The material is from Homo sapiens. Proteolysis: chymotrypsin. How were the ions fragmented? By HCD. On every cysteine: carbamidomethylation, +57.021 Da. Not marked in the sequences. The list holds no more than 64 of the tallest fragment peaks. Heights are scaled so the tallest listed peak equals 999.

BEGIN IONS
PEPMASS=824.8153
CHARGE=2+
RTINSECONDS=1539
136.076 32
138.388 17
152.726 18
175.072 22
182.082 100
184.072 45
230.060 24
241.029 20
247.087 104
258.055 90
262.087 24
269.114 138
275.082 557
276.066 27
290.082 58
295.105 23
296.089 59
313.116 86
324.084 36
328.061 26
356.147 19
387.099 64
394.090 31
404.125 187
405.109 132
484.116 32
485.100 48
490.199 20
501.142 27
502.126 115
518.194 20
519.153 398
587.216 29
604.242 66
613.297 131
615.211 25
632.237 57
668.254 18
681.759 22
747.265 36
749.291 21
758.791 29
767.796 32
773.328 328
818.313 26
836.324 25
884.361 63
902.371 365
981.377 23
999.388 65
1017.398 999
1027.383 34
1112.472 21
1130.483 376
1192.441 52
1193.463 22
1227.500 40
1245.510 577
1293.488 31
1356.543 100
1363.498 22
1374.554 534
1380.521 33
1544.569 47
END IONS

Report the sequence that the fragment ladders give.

A neutral mass of 1647.616 Da follows from the precursor at m/z 824.8153 with charge 2+.

Reading the y ions from the C-terminus, with water plus a proton (19.018) as the start:
y1 182.082: +163.064 = Y
y2 269.114: +87.032 = S
y3 356.147: +87.033 = S
y5 613.297: +257.150 = tentatively E + K, or R + T, order unknown
y6 773.328: +160.031 = C(+57.02)
y7 902.371: +129.043 = E
y8 1017.398: +115.027 = D
y9 1130.483: +113.085 = L/I
y10 1245.510: +115.027 = D
y11 1374.554: +129.044 = E
Last y ion to MH+: 274.07 = tentatively C(+57.02) + N, order unknown

b ions: N-terminus first, starting mass one proton (1.007):
b2 275.082: +274.075 = tentatively C(+57.02) + N, order unknown
b3 404.125: +129.043 = E
b4 519.153: +115.028 = D
b5 632.237: +113.084 = L/I
b6 747.265: +115.028 = D
b 1192.441: +445.176 = a gap (residues unknown)
b 1293.488: +101.047 = T
b 1380.521: +87.033 = S
Subtracting water and the last b ion from MH+: 250.09 = tentatively S + Y, order unknown

b 1192.441 plus y 613.297 differs from the neutral mass plus two protons by 156.11 = R

What the steps support is [gap 274.075]EDLDECRTSSY; they leave the rest open. Mass does not tell L from I, so L stands for either.

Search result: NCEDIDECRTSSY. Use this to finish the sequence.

NC[Carbamidomethyl] accounts for the 274.075 gap (calc. 274.074).
Its calculated mass is 1647.614 Da, and the precursor gives 1647.616.

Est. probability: 0.99
Identified fragments:
* 182.082 = y1 +Y
* 269.114 = y2 +S
* 356.147 = y3 +S
* 613.297 = y5 +RT
* 773.328 = y6 +C
* 902.371 = y7 +E
* 1017.398 = y8 +D
* 1130.483 = y9 +I
* 1245.510 = y10 +D
* 1374.554 = y11 +E
* 767.796 = y12^2 +C
* 275.082 = b2 +NC
* 404.125 = b3 +E
* 519.153 = b4 +D
* 632.237 = b5 +I
* 747.265 = b6 +D
* 1192.441 = b9 +ECR
* 1293.488 = b10 +T
* 1380.521 = b11 +S
* 884.361 = y7-H2O
* 999.388 = y8-H2O
* 1112.472 = y9-H2O
* 1227.500 = y10-H2O
* 1356.543 = y11-H2O
* 758.791 = y12-H2O^2
* 258.055 = b2-NH3
* 387.099 = b3-NH3
* 501.142 = b4-H2O
* 502.126 = b4-NH3
* 615.211 = b5-NH3
* 1363.498 = b11-NH3
* 681.759 = b11-H2O^2
* 247.087 = a2
* 604.242 = a5
* 175.072 = internal SS
* 262.087 = internal CE-CO
* 290.082 = internal CE
* 405.109 = internal CED
* 518.194 = internal CEDI
* 136.076 = imm. Y